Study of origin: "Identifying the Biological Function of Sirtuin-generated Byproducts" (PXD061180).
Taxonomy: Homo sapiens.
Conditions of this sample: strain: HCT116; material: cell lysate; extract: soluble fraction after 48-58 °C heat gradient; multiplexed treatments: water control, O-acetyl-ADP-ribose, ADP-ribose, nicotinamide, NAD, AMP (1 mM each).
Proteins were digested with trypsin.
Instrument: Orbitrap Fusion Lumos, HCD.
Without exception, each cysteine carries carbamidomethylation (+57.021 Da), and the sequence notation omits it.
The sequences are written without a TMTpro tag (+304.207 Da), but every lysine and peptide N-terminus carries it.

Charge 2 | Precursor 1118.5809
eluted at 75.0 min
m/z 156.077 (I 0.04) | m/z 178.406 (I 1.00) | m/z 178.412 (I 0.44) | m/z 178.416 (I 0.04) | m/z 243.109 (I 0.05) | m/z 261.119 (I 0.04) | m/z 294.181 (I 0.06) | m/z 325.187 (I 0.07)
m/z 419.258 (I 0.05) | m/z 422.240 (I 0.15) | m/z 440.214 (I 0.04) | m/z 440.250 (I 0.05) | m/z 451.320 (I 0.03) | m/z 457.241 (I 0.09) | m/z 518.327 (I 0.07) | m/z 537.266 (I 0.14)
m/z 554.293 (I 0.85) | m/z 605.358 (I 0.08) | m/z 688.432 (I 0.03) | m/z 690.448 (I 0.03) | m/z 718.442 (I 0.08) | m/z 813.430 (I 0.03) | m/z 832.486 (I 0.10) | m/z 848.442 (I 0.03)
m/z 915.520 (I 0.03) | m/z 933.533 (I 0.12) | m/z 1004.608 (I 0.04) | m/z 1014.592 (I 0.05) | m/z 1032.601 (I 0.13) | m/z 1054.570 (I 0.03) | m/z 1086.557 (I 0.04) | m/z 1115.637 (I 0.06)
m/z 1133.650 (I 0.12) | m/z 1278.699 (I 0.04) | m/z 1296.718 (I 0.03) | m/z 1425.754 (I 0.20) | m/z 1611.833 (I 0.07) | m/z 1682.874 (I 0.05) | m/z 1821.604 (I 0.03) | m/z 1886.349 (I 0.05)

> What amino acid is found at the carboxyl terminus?
Asparagine [N].

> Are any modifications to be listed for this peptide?
The answer is no.

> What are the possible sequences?
NVSINTVTYEWAPPVQN
Estimated confidence: very strong

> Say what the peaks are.
261.119 is y2; 457.241 is y4; 554.293 is y5; 419.258 is b1; 518.327 is b2; 605.358 is b3; 718.442 is b4; 832.486 is b5; 933.533 is b6; 1032.601 is b7; 1133.650 is b8; 1296.718 is b9; 1425.754 is b10; 1611.833 is b11; 1682.874 is b12; 243.109 is y2-H2O; 440.214 is y4-NH3; 537.266 is y5-NH3; 915.520 is b6-H2O; 1014.592 is b7-H2O; 1115.637 is b8-H2O; 1278.699 is b9-H2O; 690.448 is a4; 1004.608 is a7; 294.181 is int PPV; 325.187 is int PVQ; 422.240 is int PPVQ

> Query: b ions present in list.
b1, b2, b3, b4, b5, b6, b7, b8, b9, b10, b11 and b12.

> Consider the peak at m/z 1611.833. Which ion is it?
m/z 1611.833 is assigned as b11, that is, the first 11 residues (NVSINTVTYEW), charge 1+.

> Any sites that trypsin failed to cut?
Count: 0.

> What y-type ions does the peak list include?
y2, y4 and y5.